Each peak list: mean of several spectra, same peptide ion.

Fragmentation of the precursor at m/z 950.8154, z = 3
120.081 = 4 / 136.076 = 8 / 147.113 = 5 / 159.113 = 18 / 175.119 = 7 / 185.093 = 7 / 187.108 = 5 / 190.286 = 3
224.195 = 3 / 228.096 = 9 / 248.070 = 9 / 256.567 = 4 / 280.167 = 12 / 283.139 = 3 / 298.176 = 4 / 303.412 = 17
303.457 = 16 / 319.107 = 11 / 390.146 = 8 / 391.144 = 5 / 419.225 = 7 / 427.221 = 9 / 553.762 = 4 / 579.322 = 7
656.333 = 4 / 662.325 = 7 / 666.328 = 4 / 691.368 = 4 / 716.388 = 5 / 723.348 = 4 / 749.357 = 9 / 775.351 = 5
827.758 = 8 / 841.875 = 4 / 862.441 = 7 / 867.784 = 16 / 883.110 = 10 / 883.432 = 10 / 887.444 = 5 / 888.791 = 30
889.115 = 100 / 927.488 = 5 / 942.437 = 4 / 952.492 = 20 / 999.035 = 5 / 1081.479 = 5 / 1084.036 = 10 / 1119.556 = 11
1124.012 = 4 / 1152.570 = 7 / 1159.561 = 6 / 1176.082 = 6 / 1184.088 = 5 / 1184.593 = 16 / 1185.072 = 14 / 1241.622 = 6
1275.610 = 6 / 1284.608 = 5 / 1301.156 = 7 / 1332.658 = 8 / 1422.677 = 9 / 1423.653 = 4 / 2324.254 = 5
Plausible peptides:
1) SVPSIEAGNAASHAIGLGQM(ox)NLHGYLAR [90%]
Modified residues: oxidation on M20 | Share of listed intensity explained: 18% | Bond coverage: 10 of 27 | Organism: Escherichia coli
Marked peaks: {"136.076": "imm. Y", "159.113": "a(2)", "175.119": "y(1)", "187.108": "b(2)", "579.322": "y(5)", "666.328": "b(7)-H2O", "691.368": "y(13)-CH4SO²⁺", "716.388": "y(6)", "723.348": "y(13)²⁺", "927.488": "y(17)²⁺", "1084.036": "y(21)²⁺", "1119.556": "y(22)²⁺", "1184.088": "y(23)²⁺", "1275.610": "y(11)", "1332.658": "y(26)²⁺"}

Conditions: Organism of origin: Escherichia coli. The fragmentation method was HCD.